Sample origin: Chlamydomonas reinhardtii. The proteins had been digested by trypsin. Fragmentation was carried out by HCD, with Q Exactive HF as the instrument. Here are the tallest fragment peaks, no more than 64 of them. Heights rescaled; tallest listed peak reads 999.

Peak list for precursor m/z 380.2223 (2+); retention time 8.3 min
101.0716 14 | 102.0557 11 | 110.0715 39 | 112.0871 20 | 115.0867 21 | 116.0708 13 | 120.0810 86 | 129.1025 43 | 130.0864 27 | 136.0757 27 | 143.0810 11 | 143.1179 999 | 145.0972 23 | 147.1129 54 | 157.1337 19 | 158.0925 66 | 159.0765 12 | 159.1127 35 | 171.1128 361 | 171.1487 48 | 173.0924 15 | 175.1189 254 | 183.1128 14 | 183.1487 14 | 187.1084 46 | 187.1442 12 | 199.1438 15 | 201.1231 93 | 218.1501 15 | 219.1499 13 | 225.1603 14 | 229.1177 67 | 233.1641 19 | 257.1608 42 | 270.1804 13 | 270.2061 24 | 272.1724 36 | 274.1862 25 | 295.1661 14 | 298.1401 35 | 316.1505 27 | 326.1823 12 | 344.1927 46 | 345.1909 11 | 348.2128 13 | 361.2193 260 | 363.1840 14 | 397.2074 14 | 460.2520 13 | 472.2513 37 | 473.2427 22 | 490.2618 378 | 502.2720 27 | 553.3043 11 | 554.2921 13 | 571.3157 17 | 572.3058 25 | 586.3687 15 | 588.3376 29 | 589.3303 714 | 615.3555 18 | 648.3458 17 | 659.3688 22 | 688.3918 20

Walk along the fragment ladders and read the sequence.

Taking the precursor at m/z 380.2223 with its charge of 2+, we get a neutral mass of 758.430 Da.

y series (read from the C-terminus; start 19.018, water plus a proton):
y1 175.1189: +156.1011 = R
y2 274.1862: +99.0673 = V
y3 361.2193: +87.0331 = S
y4 490.2618: +129.0425 = E
y5 589.3303: +99.0685 = V
y6 688.3918: +99.0615 = V
Spacing between the final y ion and MH+: 71.05 = A

b series, reading in from the N-terminus, initial value a proton (1.007):
b2 171.1128: +170.1055 = a gap that could be A + V, or G + L/I
b3 270.1804: +99.0676 = V

The matched peptide is AVVESVR, calculated mass 758.429 Da.

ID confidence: confident, 99%
Assigned peaks: 102.06 is Imm-E, 112.09 is Imm-R-NH3, 143.12 is a2, 158.09 is y1-NH3, 159.11 is internal SV-CO, 171.11 is b2, 171.15 is internal VV-CO, 175.12 is y1, 187.11 is internal SV, 199.14 is internal VV, 201.12 is internal VE-CO, 229.12 is internal VE, 257.16 is y2-NH3, 270.18 is b3, 274.19 is y2, 295.17 is y5²⁺, 298.14 is internal VES-H2O, 316.15 is internal VES, 344.19 is y3-NH3, 361.22 is y3, 472.25 is y4-H2O, 490.26 is y4, 571.32 is y5-H2O, 572.31 is y5-NH3, 589.33 is y5, 688.39 is y6